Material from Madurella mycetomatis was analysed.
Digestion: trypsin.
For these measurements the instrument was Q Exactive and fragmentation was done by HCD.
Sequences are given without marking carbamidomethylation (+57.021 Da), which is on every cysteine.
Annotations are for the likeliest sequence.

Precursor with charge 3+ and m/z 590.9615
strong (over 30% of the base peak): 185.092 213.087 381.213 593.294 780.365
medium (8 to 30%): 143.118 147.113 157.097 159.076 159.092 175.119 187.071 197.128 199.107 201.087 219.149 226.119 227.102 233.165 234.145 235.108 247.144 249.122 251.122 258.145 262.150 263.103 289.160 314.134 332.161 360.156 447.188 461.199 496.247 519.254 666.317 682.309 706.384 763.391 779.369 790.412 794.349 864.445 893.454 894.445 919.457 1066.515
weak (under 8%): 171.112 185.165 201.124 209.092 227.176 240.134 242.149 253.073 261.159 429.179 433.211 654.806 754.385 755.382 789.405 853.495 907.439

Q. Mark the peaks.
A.
147.11,y_1 +K
234.15,y_2 +S
381.21,y_3 +F
593.29,y_5 +PD
706.38,y_6 +L
763.39,y_7 +G
864.45,y_8 +T
794.35,b_7
907.44,b_8 +I
242.15,internal-AGI
360.16,internal-PDF
447.19,internal-PDFS

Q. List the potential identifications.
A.
1. MNKEYAGITGLPDFSK | near certain, 99%

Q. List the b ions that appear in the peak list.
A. b7 and b8.